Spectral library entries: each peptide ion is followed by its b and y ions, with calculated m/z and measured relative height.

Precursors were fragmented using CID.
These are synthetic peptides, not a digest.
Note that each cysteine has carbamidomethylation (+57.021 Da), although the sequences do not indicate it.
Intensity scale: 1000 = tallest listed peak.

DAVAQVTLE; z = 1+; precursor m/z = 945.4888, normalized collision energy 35
357.177/20 (b4)
461.261/10 (y4)
485.235/40 (b5)
584.304/230 (b6)
589.319/40 (y5)
660.356/40 (y6)
685.352/210 (b7)
759.425/20 (y7)
798.436/1000 (b8)
830.462/40 (y8)

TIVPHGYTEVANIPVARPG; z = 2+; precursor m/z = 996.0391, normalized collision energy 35
329.193/10 (y3)
400.230/20 (y4)
499.299/20 (y5)
548.319/20 (b5)
596.352/340 (y6)
605.341/10 (b6)
709.436/60 (y7)
768.404/40 (b7)
790.913/100 (y15 2+)
796.428/410 (b15 2+)
823.478/60 (y8)
831.946/70 (b16 2+)
839.439/1000 (y16 2+)
869.452/10 (b8)
888.973/200 (y17 2+)
894.516/110 (y9)
909.997/150 (b17 2+)
958.523/20 (b18 2+)
1097.563/50 (b10)
1122.627/40 (y11)
1168.600/30 (b11)
1223.674/100 (y12)
1282.643/30 (b12)
1386.738/50 (y13)
1395.727/190 (b13)
1443.759/150 (y14)
1580.818/20 (y15)
1591.848/10 (b15)
1662.885/10 (b16)
1677.871/70 (y16)

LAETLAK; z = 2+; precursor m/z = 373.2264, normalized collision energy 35
147.113/30 (y1)
185.128/350 (b2)
218.150/30 (y2)
314.171/40 (b3)
316.684/50 (y6 2+)
331.234/20 (y3)
415.219/10 (b4)
432.282/100 (y4)
528.303/20 (b5)
561.324/1000 (y5)
599.340/20 (b6)
632.361/330 (y6)

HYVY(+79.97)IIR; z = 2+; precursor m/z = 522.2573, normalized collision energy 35
175.119/50 (y1)
288.203/20 (y2)
301.130/520 (b2)
400.198/50 (b3)
401.287/30 (y3)
453.728/110 (y6 2+)
643.228/20 (b4)
644.317/250 (y4)
743.385/1000 (y5)
756.312/50 (b5)
869.396/110 (b6)
906.448/560 (y6)

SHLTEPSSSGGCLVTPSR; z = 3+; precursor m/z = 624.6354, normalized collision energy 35
336.706/10 (y6 2+)
359.204/410 (y3)
416.721/40 (y7 2+)
445.232/10 (y8 2+)
460.251/910 (y4)
473.742/10 (y9 2+)
492.225/20 (b10 2+)
517.258/30 (y10 2+)
520.736/30 (b11 2+)
559.320/460 (y5)
560.774/130 (y11 2+)
568.273/70 (b5)
600.751/140 (b12 2+)
652.817/90 (y13 2+)
657.293/670 (b13 2+)
672.404/120 (y6)
706.827/1000 (b14 2+)
752.357/30 (b7)
757.351/860 (b15 2+)
832.435/30 (y7)
839.389/10 (b8)
849.394/20 (b17 2+)
889.456/40 (y8)
926.421/20 (b9)
946.477/40 (y9)
1040.464/20 (b11)
1200.495/10 (b12)

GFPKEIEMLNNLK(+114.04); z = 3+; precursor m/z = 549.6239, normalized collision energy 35
187.624/20 (y2 2+)
205.097/110 (b2)
244.645/10 (y3 2+)
261.156/390 (y1)
280.147/30 (b5 2+)
336.689/10 (b6 2+)
358.208/140 (y5 2+)
374.240/100 (y2)
401.211/80 (b7 2+)
423.729/80 (y6 2+)
430.245/40 (b4)
466.731/60 (b8 2+)
488.283/110 (y3)
523.273/300 (b9 2+)
559.287/140 (b5)
580.294/140 (b10 2+)
602.326/270 (y4)
609.313/10 (y9 2+)
637.316/190 (b11 2+)
672.372/70 (b6)
673.361/40 (y10 2+)
693.858/1000 (b12 2+)
715.410/130 (y5)
721.887/850 (y11 2+)
795.421/150 (y12 2+)
801.414/100 (b7)
846.450/60 (y6)
932.455/70 (b8)
1045.539/10 (b9)
1088.577/40 (y8)

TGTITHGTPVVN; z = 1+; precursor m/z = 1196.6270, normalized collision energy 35
428.250/20 (y4)
611.315/90 (b6)
668.336/60 (b7)
723.378/110 (y7)
769.384/590 (b8)
824.426/110 (y8)
937.510/50 (y9)
965.505/260 (b10)
1038.558/30 (y10)
1064.573/1000 (b11)

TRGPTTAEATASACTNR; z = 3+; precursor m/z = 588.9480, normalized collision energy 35
175.119/34 (y1)
258.156/34 (b2)
289.162/119 (y2)
311.142/51 (y5 2+)
315.178/17 (b3)
343.185/34 (b7 2+)
354.658/85 (y6 2+)
390.210/220 (y3)
407.706/68 (b8 2+)
412.230/85 (b4)
440.701/153 (y8 2+)
443.225/339 (b9 2+)
476.219/169 (y9 2+)
493.749/508 (b10 2+)
513.278/119 (b5)
529.267/525 (b11 2+)
540.741/136 (y10 2+)
550.240/813 (y4)
572.783/525 (b12 2+)
576.259/136 (y11 2+)
608.302/424 (b13 2+)
614.326/51 (b6)
621.277/458 (y5)
626.783/68 (y12 2+)
677.307/51 (y13 2+)
685.363/85 (b7)
688.317/203 (b14 2+)
708.309/1000 (y6)
725.833/34 (y14 2+)
738.841/220 (b15 2+)
754.344/68 (y15 2+)
779.346/271 (y7)
795.862/68 (b16 2+)
814.405/169 (b8)
880.394/119 (y8)
885.442/119 (b9)
951.431/34 (y9)
986.490/51 (b10)
1057.527/34 (b11)
1080.474/34 (y10)

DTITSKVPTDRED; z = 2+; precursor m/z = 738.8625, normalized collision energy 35
217.082/20 (b2)
330.166/30 (b3)
416.196/70 (y7 2+)
419.188/220 (y3)
431.214/100 (b4)
472.258/20 (b9 2+)
480.243/40 (y8 2+)
518.246/40 (b5)
523.759/30 (y9 2+)
529.772/30 (b10 2+)
534.215/40 (y4)
574.283/190 (y10 2+)
607.822/60 (b11 2+)
630.825/200 (y11 2+)
635.263/50 (y5)
646.341/120 (b6)
672.344/350 (b12 2+)
681.349/690 (y12 2+)
732.316/1000 (y6)
745.409/150 (b7)
831.384/710 (y7)
842.462/10 (b8)
943.509/10 (b9)
959.479/230 (y8)
1046.511/240 (y9)
1058.536/100 (b10)
1147.559/160 (y10)
1260.643/20 (y11)

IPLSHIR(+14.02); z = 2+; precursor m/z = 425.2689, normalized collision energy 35
189.135/40 (y1)
211.144/60 (b2)
302.219/20 (y2)
320.200/50 (y5 2+)
324.228/20 (b3)
368.727/1000 (y6 2+)
411.260/10 (b4)
439.278/30 (y3)
526.310/90 (y4)
548.319/10 (b5)
639.394/160 (y5)
661.403/40 (b6)
736.446/70 (y6)

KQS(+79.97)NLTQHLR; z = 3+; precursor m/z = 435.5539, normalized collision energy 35
175.119/60 (y1)
212.583/20 (b3 2+)
213.135/70 (y3 2+)
257.161/60 (b2)
269.605/20 (b4 2+)
277.164/40 (y4 2+)
288.203/130 (y2)
326.147/40 (b5 2+)
327.688/420 (y5 2+)
376.671/120 (b6 2+)
384.230/60 (y6 2+)
424.159/1000 (b3)
425.262/410 (y3)
440.700/40 (b7 2+)
441.251/50 (y7 2+)
509.229/50 (b8 2+)
524.750/110 (y8 2+)
538.202/70 (b4)
553.320/530 (y4)
565.771/20 (b9 2+)
588.780/30 (y9 2+)
651.286/130 (b5)
654.368/120 (y5)
752.334/20 (b6)

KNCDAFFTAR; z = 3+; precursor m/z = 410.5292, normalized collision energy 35
174.106/20 (y3 2+)
175.119/50 (y1)
243.145/20 (b2)
246.156/270 (y2)
247.640/400 (y4 2+)
259.605/30 (b4 2+)
295.124/190 (b5 2+)
321.174/230 (y5 2+)
347.204/400 (y3)
356.692/20 (y6 2+)
368.658/540 (b6 2+)
403.176/40 (b3)
414.206/20 (y7 2+)
442.192/410 (b7 2+)
492.716/120 (b8 2+)
494.221/280 (y8 2+)
494.272/1000 (y4)
518.203/110 (b4)
528.234/20 (b9 2+)
551.243/90 (y9 2+)
589.240/610 (b5)
641.341/130 (y5)
736.308/280 (b6)